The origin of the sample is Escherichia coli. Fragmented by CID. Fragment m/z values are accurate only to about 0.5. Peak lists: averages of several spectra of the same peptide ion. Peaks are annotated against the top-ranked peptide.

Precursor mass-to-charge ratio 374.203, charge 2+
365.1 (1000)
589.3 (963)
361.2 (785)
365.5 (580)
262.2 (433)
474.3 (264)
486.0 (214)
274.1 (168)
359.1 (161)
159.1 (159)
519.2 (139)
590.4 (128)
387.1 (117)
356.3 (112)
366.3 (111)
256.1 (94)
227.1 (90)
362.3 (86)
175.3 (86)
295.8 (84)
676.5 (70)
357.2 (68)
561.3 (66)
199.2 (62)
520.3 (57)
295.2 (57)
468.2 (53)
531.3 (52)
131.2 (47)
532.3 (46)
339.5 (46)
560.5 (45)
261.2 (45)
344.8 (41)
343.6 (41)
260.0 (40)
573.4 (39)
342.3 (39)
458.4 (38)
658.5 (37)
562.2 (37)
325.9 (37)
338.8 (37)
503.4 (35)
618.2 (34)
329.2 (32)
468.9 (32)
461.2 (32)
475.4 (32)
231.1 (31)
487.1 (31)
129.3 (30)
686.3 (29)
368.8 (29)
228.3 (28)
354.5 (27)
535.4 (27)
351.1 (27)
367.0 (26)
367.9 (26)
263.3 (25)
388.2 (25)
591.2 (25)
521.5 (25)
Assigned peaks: 175.3 y1 | 262.2 y2 | 361.2 y3 | 474.3 y4 | 589.3 y5 | 159.1 b2 | 274.1 b3 | 387.1 b4 | 573.4 b6 | 256.1 b3-H2O | 468.2 b5-H2O | 365.1 parent-H2O++ | 362.3 y3 isotope | 388.2 b4 isotope | 475.4 y4 isotope | 590.4 y5 isotope
Top candidate: ASDLVSR, secure, 99%
Formula: C30H54N10O12 | Matched intensity: 59% | Cleavages seen: 5 of 6 | Species: Escherichia coli | Stretches of unproven order: A1-S2